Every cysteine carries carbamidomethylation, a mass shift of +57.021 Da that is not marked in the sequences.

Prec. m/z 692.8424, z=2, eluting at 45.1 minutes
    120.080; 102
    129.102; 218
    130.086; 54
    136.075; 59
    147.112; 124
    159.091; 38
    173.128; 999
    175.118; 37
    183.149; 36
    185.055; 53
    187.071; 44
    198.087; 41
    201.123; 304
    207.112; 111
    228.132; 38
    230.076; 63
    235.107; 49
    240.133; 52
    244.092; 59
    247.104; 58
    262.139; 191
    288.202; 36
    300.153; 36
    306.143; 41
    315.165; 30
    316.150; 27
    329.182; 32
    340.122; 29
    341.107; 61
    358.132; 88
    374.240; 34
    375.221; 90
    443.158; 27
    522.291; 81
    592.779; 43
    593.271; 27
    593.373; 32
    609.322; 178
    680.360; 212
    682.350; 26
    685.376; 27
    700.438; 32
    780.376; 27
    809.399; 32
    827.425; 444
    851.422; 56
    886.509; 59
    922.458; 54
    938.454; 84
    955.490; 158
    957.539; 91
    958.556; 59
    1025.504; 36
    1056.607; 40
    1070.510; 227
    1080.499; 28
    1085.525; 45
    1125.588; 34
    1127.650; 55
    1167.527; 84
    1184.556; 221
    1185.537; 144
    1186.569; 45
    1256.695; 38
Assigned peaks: [(175.118, "y1 +R"), (288.202, "y2 +L"), (851.422, "y7"), (922.458, "y8 +A"), (1085.525, "y9 +Y"), (187.071, "b2 +GE"), (300.153, "b3 +L"), (136.075, "Imm-Y")]
Call: GELYAAYVDDLR
Est. probability: 0.90
Alternative assignments: none found
Modifications: none
Molecular formula: C62H93N15O21
Calculated mass: 1383.6670 Da
Precursor error: +2.3 ppm
Share of listed intensity explained: 6%
Bonds covered: 6 of 11
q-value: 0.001
Protein match: SWI/SNF chromatin remodeling complex subunit swsn-7 (swsn-7, Q09441)
Protein positions: 642-653

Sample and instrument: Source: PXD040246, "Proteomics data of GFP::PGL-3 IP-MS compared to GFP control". The sample under study is from Caenorhabditis elegans. Recorded for this sample: material: embryos; treatment: heat stress (26 °C); extract: GFP-Trap immunoprecipitation. Proteolysis: trypsin. Instrument: Orbitrap Exploris 480 (fragmentation by HCD).